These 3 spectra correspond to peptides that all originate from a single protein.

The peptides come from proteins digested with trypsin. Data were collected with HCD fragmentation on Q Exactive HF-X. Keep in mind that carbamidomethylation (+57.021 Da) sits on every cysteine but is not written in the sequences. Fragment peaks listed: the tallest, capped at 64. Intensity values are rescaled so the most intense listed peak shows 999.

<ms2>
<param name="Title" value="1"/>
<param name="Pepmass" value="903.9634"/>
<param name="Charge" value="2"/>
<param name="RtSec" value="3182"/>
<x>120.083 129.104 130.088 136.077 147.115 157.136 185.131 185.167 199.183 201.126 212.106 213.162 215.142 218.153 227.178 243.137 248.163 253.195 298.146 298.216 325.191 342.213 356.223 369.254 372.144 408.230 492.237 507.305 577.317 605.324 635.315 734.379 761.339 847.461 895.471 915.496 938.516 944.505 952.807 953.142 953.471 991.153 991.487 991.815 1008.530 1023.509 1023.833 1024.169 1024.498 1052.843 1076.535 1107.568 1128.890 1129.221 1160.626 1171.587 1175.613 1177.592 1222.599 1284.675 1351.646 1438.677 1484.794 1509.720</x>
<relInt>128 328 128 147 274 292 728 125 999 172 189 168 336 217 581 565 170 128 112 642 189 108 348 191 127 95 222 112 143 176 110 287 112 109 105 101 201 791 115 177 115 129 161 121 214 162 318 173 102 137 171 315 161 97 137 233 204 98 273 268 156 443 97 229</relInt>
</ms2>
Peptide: ALLASEDYPLEIDETK 99%
Ion assignments: {"y(1)": 147.115, "y(2)": 248.163, "y(4)": 492.237, "y(5)": 605.324, "y(8)": 944.505, "y(9)": 1107.568, "y(10)": 1222.599, "y(11)": 1351.646, "y(12)": 1438.677, "y(13)": 1509.720, "b(2)": 185.131, "b(3)": 298.216, "b(4)": 369.254, "y(1)-H2O": 129.104, "y(1)-NH3": 130.088, "a(2)": 157.136, "internal LEI": 356.223, "imm Y": 136.077}

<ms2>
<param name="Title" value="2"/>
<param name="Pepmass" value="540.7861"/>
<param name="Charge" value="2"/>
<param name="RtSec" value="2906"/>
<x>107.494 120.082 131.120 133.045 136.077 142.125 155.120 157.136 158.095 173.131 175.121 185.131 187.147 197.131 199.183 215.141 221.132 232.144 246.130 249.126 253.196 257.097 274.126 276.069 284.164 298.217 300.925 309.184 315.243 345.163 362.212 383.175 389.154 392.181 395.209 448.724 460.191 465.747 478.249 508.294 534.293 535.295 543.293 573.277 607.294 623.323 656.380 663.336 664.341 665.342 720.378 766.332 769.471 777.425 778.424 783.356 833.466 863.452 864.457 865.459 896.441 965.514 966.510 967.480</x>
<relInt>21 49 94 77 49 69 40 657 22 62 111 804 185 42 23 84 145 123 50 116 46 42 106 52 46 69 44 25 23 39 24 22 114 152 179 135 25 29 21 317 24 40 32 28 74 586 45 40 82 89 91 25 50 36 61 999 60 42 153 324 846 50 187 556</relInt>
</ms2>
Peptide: IALCDLYGR 99%
Ion assignments: {"y(1)": 175.121, "y(2)": 232.144, "y(3)": 395.209, "y(4)": 508.294, "y(5)": 623.323, "y(6)": 783.356, "y(6)^2": 392.181, "y(7)": 896.441, "y(7)^2": 448.724, "y(8)": 967.480, "b(2)": 185.131, "b(3)": 298.217, "b(5)": 573.277, "y(1)-NH3": 158.095, "y(6)-NH3": 766.332, "y(6)-H2O^2": 383.175, "a(2)": 157.136, "internal LC-CO": 246.130, "internal LC": 274.126, "internal CD": 276.069, "internal ALC": 345.163, "internal LCD": 389.154, "internal ALCD": 460.191, "imm C(cam)": 133.045, "imm Y": 136.077}
Likely interfering peptide: TFIIEVM(ox)GR (2+), giving b(2) 249.126, b(3) 362.212, y(4) 478.249, y(5) 607.294, y(6) 720.378, y(7) 833.466

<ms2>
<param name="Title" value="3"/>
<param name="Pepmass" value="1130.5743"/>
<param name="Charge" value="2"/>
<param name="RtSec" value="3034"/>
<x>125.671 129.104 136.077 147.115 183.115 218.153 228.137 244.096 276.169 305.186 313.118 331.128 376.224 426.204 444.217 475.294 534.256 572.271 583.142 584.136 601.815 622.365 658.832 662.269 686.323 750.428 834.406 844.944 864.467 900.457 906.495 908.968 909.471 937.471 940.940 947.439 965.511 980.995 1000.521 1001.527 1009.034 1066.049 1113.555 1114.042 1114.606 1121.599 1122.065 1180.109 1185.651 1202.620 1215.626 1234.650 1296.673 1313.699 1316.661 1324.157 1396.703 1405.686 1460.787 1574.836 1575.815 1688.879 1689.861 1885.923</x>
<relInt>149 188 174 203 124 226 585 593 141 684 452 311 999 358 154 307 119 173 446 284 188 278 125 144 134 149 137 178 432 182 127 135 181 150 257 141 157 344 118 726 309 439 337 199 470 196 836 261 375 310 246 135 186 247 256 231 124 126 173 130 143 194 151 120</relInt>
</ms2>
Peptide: NESLQNNFQALHNQFVASAK 99%
Ion assignments: {"y(1)": 147.115, "y(2)": 218.153, "y(3)": 305.186, "y(4)": 376.224, "y(5)": 475.294, "y(6)": 622.365, "y(7)": 750.428, "y(8)": 864.467, "y(9)": 1001.527, "y(10)": 1114.606, "y(11)": 1185.651, "y(12)": 1313.699, "y(13)": 1460.787, "y(14)": 1574.836, "y(15)": 1688.879, "y(15)^2": 844.944, "y(16)^2": 908.968, "y(17)^2": 965.511, "y(18)^2": 1009.034, "b(2)": 244.096, "b(3)": 331.128, "b(4)": 444.217, "b(5)": 572.271, "b(6)": 686.323, "b(8)": 947.439, "b(12)": 1396.703, "y(1)-H2O": 129.104, "y(12)-NH3": 1296.673, "y(16)-NH3^2": 900.457, "y(18)-NH3^2": 1000.521, "b(3)-H2O": 313.118, "b(4)-H2O": 426.204, "p-NH3^2": 1122.065, "y(16)^2 13C": 909.471}

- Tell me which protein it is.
  Glycoside hydrolase family 1 protein (RAK27_07755, A0AAW9JTG2, Carnobacterium maltaromaticum).

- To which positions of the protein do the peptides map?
  ALLASEDYPLEIDETK (47-62), NESLQNNFQALHNQFVASAK (200-219), IALCDLYGR (356-364).

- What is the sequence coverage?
  45 of 479 residues; coverage 9%.